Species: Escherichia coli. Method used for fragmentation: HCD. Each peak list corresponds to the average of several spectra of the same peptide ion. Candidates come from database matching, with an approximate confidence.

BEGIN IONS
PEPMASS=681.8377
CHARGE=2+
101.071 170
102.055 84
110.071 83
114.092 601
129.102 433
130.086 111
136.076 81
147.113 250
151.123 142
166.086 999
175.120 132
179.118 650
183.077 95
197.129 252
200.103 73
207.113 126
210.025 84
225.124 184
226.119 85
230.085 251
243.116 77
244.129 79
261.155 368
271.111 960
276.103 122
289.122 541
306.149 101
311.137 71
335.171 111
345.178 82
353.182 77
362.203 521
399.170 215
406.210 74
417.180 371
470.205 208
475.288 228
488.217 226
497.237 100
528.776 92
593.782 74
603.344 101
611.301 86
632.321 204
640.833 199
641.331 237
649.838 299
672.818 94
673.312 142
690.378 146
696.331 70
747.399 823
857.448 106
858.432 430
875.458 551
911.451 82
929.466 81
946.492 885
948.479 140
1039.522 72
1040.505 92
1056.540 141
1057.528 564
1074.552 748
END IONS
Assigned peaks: y1 +K 147.113, y2 +N 261.155, y3 +T 362.203, y4 +L 475.288, y5 +Q 603.344, y6 +S 690.378, y7 +G 747.399, y8 +Q 875.458, y9 +A 946.492, y10 +Q 1074.552, y11(2+) +M[Oxidation] 611.301, b2 +[Acetyl]-VM[Oxidation] 289.122, b3 +Q 417.180, b4 +A 488.217, y1-H2O 129.102, y1-NH3 130.086, y2-NH3 244.129, y3-NH3 345.178, y8-H2O 857.448, y8-NH3 858.432, y9-NH3 929.466, y10-H2O 1056.540, y10-NH3 1057.528, y10-H2O(2+) 528.776, b2-CH4SO 225.124, b2-H2O 271.111, b3-CH4SO 353.182, b3-H2O 399.170, b4-H2O 470.205, b7-CH4SO 696.331, a1 114.092, precursor-CH4SO(2+) 649.838, QA internal 200.103, M[Oxidation]Q internal 276.103, immonium Q 101.071
Plausible peptides:
#1 [Acetyl]-VM[Oxidation]QAQGSQLTNK - almost certain, 99%
Mods: acetylation on the N-terminus and oxidation on M2 | Chemical formula: C55H95N17O21S | Calculated monoisotopic mass: 1361.6609 Da | Share of listed intensity explained: 69% | Backbone bonds with an ion: 11 of 11 | Source protein: Serine hydroxymethyltransferase (glyA, P0A825) | Organism: Escherichia coli